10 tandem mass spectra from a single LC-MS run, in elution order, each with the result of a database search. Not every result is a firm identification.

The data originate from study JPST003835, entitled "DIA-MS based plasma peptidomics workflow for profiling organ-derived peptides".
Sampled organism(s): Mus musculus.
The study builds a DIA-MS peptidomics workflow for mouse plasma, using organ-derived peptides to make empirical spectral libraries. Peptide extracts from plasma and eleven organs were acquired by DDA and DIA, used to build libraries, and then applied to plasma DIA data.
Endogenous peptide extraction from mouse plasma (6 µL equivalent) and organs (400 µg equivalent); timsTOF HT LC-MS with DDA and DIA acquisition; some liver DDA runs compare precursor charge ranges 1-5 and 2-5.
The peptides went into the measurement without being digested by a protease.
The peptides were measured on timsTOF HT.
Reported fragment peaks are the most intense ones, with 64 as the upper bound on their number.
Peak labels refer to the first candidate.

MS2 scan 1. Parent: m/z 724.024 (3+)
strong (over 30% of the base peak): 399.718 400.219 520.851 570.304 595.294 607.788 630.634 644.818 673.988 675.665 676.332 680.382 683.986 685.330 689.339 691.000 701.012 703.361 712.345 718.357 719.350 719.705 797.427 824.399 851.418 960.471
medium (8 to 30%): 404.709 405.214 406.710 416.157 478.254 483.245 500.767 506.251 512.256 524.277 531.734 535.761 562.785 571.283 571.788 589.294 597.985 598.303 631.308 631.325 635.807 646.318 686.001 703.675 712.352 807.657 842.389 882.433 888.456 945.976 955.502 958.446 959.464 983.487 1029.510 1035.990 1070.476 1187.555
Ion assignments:
m/z 718.357: parent-NH3^3
m/z 680.382: y(5)
m/z 644.818: y(11)^2
m/z 570.304: b(6)
m/z 571.788: b(13)^2+i
m/z 524.277: y(4)
m/z 1029.510: y(8)
m/z 483.245: b(11)-H2O^2
m/z 635.807: y(11)-H2O^2
m/z 983.487: b(11)
m/z 882.433: b(10)
m/z 958.446: y(7)
m/z 571.283: b(13)^2
m/z 506.251: y(4)-H2O
m/z 955.502: a(11)
m/z 1187.555: y(10)
m/z 404.709: b(9)-NH3^2
m/z 512.256: b(12)-NH3^2
Likeliest peptide: APRSTGPGTGTGTAYDRKDYV [0.90]
Formula: C92H144N28O33; Share of listed intensity explained: 27%; Species: Mus musculus; Order taken from the database: A1-G6, P7-G10, G12-T13, Y15-D16, K18-V21

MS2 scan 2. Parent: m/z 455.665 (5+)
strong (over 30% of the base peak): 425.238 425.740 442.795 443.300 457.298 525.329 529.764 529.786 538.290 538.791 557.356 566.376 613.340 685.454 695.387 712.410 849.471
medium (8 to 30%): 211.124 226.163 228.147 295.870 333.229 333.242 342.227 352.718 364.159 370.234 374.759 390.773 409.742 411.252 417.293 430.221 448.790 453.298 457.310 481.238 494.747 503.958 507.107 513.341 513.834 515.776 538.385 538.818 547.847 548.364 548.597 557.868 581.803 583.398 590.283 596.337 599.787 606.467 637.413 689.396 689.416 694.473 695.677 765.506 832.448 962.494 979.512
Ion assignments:
m/z 613.340: y(5)
m/z 712.410: y(6)
m/z 849.471: y(7)
m/z 425.238: y(7)^2
m/z 695.387: y(6)-NH3
m/z 529.764: y(9)-NH3^2
m/z 566.376: b(5)
m/z 538.290: y(9)^2
m/z 581.803: y(10)^2
m/z 453.298: b(4)
m/z 538.385: a(5)
m/z 694.473: b(6)
m/z 228.147: b(2)
m/z 481.238: y(8)-NH3^2
m/z 513.341: b(9)^2
m/z 547.847: b(10)-H2O^2
m/z 765.506: b(7)
m/z 832.448: y(7)-NH3
m/z 548.364: b(5)-H2O
Likeliest peptide: ARPKIKAFLSSPEHVNRPIN [0.99]
Formula: C102H168N32O27; Share of listed intensity explained: 37%; Order taken from the database: A1-R2, P3-K4, F8-L9, P12-E13, N16-N20

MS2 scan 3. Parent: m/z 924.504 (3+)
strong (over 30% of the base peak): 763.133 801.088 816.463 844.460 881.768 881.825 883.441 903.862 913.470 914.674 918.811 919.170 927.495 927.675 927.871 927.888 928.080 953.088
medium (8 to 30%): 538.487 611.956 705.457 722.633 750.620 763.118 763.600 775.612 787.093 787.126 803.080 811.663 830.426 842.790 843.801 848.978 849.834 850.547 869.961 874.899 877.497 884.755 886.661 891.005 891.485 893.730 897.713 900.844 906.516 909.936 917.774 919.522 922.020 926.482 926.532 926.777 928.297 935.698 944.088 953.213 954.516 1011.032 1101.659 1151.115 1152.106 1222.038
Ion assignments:
m/z 918.811: parent-NH3^3
m/z 1151.115: y(20)^2
m/z 919.522: b(8)-H2O
Likeliest peptide: IQKTPQIQVYSRHPPENGKPNILN [0.60]

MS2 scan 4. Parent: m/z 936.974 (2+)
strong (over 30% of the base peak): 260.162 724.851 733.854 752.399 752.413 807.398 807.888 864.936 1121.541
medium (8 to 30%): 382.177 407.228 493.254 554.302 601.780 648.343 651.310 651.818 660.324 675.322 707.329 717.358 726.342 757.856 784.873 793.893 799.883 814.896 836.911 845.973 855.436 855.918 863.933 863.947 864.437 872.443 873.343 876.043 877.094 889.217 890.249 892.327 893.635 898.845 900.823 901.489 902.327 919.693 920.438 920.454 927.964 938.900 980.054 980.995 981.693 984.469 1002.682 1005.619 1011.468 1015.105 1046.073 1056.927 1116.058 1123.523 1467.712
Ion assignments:
m/z 724.851: b(13)-H2O^2
m/z 807.398: b(14)^2
m/z 864.936: b(15)^2+2i
m/z 1121.541: b(10)
m/z 752.399: y(6)
m/z 260.162: y(2)
m/z 733.854: b(13)^2
m/z 407.228: y(3)
m/z 864.437: b(15)^2+i
m/z 651.818: b(12)-NH3^2
m/z 648.343: b(5)
m/z 660.324: b(12)^2
m/z 927.964: parent-H2O^2
m/z 554.302: y(4)
m/z 920.454: b(8)
m/z 863.933: b(15)^2
m/z 717.358: b(6)-H2O
m/z 651.310: b(12)-H2O^2
m/z 836.911: y(14)^2
Likeliest peptide: VTQYRSGQSNPTFFLQ [0.99]
Formula: C84H125N23O26; Share of listed intensity explained: 42%; Species: Mus musculus; Order taken from the database: V1-T2, Q3-R5, S6-Q8, S9-N10, P11-T12

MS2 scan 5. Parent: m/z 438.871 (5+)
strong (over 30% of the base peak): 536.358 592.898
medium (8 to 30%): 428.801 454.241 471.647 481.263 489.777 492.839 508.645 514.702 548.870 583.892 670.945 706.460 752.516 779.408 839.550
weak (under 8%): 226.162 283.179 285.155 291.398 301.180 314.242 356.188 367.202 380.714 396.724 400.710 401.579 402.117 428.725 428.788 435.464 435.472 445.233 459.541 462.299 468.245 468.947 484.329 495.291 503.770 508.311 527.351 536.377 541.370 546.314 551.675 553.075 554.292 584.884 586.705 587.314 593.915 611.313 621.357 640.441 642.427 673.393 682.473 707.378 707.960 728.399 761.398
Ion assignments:
m/z 536.358: y(9)^2
m/z 592.898: y(10)^2
m/z 706.460: y(13)^2
m/z 492.839: y(8)^2
m/z 670.945: y(12)^2
m/z 752.516: y(6)-NH3
m/z 454.241: b(9)^2
m/z 779.408: b(7)
m/z 839.550: y(7)-NH3
m/z 583.892: y(10)-H2O^2
m/z 428.788: y(7)^2
m/z 445.233: b(9)-H2O^2
m/z 546.314: b(5)-NH3
m/z 642.427: y(11)^2
m/z 435.464: parent-NH3^5
m/z 527.351: y(9)-H2O^2
m/z 761.398: b(7)-H2O
m/z 484.329: y(8)-NH3^2
m/z 503.770: b(10)^2
Likeliest peptide: HISPKSEAGVISKSLVRLLR [0.90]
Formula: C97H172N30O27; Share of listed intensity explained: 52%; Species: Mus musculus; Order taken from the database: H1-E7, S14-R20

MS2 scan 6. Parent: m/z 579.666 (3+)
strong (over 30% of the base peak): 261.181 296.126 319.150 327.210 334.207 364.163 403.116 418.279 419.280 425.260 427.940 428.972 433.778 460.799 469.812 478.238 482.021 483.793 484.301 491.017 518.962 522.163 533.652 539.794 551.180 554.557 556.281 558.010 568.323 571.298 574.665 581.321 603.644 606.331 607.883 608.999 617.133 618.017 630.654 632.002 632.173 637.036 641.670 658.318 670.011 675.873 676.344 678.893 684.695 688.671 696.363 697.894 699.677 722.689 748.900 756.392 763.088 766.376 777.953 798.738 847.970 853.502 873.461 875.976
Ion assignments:
m/z 478.238: y(4)-NH3
m/z 483.793: b(8)^2
m/z 658.318: y(5)
m/z 334.207: b(5)^2
m/z 678.893: b(11)^2
m/z 777.953: b(13)-NH3^2
Likeliest peptide: RVPKWVVTLYNSKF [0.90]
Formula: C84H129N21O19; Share of listed intensity explained: 9%; Species: Mus musculus; Order taken from the database: R1-W5, V6-T8, Y10-N11, S12-F14

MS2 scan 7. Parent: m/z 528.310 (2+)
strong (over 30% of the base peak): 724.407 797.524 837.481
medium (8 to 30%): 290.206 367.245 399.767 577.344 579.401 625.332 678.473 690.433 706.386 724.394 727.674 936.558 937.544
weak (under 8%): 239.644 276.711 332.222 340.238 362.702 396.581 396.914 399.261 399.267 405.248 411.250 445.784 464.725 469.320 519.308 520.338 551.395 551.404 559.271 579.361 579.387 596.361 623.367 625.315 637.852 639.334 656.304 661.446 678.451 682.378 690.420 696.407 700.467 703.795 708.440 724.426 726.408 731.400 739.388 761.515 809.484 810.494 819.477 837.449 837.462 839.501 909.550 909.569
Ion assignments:
m/z 797.524: y(7)
m/z 837.481: b(7)
m/z 936.558: b(8)
m/z 625.332: b(5)
m/z 579.401: internal PIRVL
m/z 724.394: b(6)
m/z 706.386: b(6)-H2O
m/z 367.245: internal PIR
m/z 399.267: y(7)^2
m/z 696.407: a(6)
m/z 362.702: b(6)^2
m/z 809.484: a(7)
m/z 700.467: y(6)
m/z 819.477: b(7)-H2O
m/z 519.308: parent-H2O^2
m/z 332.222: y(3)
m/z 909.550: y(8)-NH3
Likeliest peptide: [Acetyl]-SEPIRVLVT [0.99]
Formula: C47H82N12O15; Share of listed intensity explained: 52%; Species: Mus musculus; Order taken from the database: S1-E2, I4-R5

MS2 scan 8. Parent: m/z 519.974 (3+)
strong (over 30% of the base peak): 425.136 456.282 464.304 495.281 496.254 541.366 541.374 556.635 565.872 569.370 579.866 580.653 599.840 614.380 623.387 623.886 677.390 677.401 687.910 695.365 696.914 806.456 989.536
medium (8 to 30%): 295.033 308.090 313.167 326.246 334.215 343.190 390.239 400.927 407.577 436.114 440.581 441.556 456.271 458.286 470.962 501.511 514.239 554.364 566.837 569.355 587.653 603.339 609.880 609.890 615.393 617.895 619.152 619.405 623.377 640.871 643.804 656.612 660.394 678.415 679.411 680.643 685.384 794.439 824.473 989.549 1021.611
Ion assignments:
m/z 569.370: b(5)
m/z 696.914: b(13)^2
m/z 541.374: a(5)
m/z 579.866: b(11)^2
m/z 456.282: b(4)
m/z 687.910: b(13)-H2O^2
m/z 495.281: y(9)^2
m/z 614.380: b(12)-H2O^2
m/z 623.387: b(12)^2
m/z 599.840: y(11)-NH3^2
m/z 326.246: internal VII
m/z 989.549: y(9)
Likeliest peptide: KDVIIPAKPPVSFF [0.90]
Formula: C77H120N16O18; Share of listed intensity explained: 30%; Species: Mus musculus; Order taken from the database: K1-I4, P6-V11

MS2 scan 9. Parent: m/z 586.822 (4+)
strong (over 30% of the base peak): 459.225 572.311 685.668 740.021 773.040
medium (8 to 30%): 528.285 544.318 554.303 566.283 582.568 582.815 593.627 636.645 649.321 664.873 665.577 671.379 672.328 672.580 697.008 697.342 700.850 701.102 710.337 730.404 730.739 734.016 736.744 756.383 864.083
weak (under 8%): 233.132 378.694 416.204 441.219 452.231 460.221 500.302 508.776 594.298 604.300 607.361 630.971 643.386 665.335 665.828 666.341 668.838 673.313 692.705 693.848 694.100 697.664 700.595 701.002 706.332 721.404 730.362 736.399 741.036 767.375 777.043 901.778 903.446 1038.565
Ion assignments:
m/z 730.739: b(18)^3+i
m/z 582.815: parent-NH3^4+i
m/z 756.383: b(6)
m/z 582.568: parent-NH3^4
m/z 566.283: b(9)^2
m/z 664.873: y(11)^2
m/z 730.404: b(18)^3
m/z 903.446: b(7)
m/z 607.361: y(10)^2
m/z 378.694: b(6)^2
m/z 508.776: b(8)^2
m/z 452.231: b(7)^2
m/z 736.399: y(18)^3
m/z 721.404: y(12)^2
m/z 692.705: b(17)^3
m/z 1038.565: b(17)^2
Likeliest peptide: HARVYEFLDKLDVVRSFLH [0.90]
Formula: C109H166N30O28; Share of listed intensity explained: 15%; Species: Mus musculus; Order taken from the database: A2-E6, K10-F17

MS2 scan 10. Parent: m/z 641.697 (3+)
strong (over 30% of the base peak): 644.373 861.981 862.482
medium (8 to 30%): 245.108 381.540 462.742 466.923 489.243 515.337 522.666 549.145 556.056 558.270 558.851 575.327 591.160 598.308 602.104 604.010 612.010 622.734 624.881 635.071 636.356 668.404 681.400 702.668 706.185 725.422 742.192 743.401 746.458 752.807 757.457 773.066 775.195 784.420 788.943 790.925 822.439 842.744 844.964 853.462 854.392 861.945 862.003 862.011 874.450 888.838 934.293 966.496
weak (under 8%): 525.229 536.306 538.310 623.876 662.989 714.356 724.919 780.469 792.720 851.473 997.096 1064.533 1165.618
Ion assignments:
m/z 862.482: y(14)^2+i
m/z 861.981: y(14)^2
m/z 644.373: y(5)
m/z 853.462: y(14)-NH3^2
m/z 757.457: y(6)
m/z 623.876: y(10)^2
Likeliest peptide: TVFQNSVYKVLEVLRQ [0.90]
Formula: C88H143N23O25; Share of listed intensity explained: 29%; Species: Mus musculus; Order taken from the database: T1-V2, F3-S6, V7-V10, E12-Q16